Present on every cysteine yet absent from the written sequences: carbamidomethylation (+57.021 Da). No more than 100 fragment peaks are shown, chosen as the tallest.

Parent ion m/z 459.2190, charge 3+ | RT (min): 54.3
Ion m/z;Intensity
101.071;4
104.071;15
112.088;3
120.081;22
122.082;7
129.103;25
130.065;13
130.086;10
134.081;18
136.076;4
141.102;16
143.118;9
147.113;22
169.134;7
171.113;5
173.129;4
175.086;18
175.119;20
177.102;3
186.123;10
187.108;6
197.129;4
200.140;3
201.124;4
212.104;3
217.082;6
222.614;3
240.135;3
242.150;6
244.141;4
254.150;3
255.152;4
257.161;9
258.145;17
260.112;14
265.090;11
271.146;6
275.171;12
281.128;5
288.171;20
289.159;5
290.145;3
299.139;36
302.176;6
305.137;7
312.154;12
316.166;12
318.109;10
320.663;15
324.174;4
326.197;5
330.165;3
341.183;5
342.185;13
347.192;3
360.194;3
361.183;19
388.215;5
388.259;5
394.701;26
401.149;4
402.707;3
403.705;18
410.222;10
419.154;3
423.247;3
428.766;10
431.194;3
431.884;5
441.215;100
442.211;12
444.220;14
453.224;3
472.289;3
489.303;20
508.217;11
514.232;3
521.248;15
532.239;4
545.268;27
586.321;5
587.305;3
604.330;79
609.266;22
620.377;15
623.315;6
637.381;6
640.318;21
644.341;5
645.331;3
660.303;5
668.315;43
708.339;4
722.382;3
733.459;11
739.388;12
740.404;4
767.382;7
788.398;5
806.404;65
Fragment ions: immonium R-NH3 at 112.088, immonium F at 120.081, immonium Y at 136.076, y1 at 175.119, b2 at 244.141, y2 at 290.145, y5++ at 305.137, y3 at 361.183, y4-CH4SO at 444.220, y4 at 508.217, b5 at 521.248, y5-CH4SO at 545.268, y5 at 609.266, a6 at 640.318, y6-CH4SO at 644.341, b6 at 668.315, y6 at 708.339, a7 at 739.388, b7 at 767.382
Shortlist: {"SRGYGFVTM[+15.9949]ADR": "99%"}
Modifications: oxidation on M9 | Elemental formula: C58H90N18O19S | Monoisotopic mass: 1374.6350 Da | Precursor error: +0.1 ppm | Matched intensity: 22% | Order taken from the database: S1-R2, G3-G5

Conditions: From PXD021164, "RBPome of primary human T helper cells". The sample under study is from Homo sapiens. The study maps RNA-binding proteins (the RBPome) of primary T helper cells by UV crosslinking followed by oligo-dT RNA interactome capture and orthogonal organic phase separation. This human RNA interactome capture subset compares UV-crosslinked with non-crosslinked CD4+ T cell blasts cultured under TH0 conditions from separate donors, plus one induced regulatory T cell sample. Sample details: material: induced regulatory CD4+ T cells; treatment: UV crosslinking; extract: oligo-dT RNA interactome capture eluate, RNase treated. Protease: trypsin. The measurements used Q Exactive HF as the mass spectrometer and HCD for fragmentation.